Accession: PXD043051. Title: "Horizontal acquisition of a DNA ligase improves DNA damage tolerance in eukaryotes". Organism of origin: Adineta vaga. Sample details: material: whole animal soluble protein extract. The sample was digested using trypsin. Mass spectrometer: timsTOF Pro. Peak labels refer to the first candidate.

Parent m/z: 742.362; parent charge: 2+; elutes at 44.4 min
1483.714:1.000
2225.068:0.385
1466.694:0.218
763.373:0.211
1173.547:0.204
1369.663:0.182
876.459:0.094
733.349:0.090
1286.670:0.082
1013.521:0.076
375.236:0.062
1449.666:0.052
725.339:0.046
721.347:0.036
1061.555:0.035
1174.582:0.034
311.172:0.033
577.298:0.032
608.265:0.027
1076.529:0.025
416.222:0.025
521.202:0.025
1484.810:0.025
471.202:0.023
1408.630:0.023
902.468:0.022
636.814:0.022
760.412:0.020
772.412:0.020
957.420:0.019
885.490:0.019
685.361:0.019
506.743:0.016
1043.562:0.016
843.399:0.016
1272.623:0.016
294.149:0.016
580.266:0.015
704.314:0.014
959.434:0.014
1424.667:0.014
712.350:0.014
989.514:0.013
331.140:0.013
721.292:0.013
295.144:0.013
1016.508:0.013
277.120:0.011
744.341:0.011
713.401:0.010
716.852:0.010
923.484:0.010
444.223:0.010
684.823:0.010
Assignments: 294.149 (b3-NH3) | 311.172 (b3) | 375.236 (y3) | 471.202 (b4) | 577.298 (y5) | 580.266 (a5) | 608.265 (b5) | 636.814 (y10 2+) | 704.314 (b6-NH3) | 721.347 (b6) | 733.349 (precursor-H2O 2+) | 763.373 (y6) | 876.459 (y7) | 1013.521 (y8) | 1173.547 (y9) | 1272.623 (y10) | 1369.663 (y11) | 1483.714 (precursor)
Interpretation: NPVC[+57.0215]HIWSDISR (prob. 0.99)
PTMs: carbamidomethylation on C4
Elemental formula: C64H98N20O19S
Explained intensity: 62%
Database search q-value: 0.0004
Observed mass: 1482.709 Da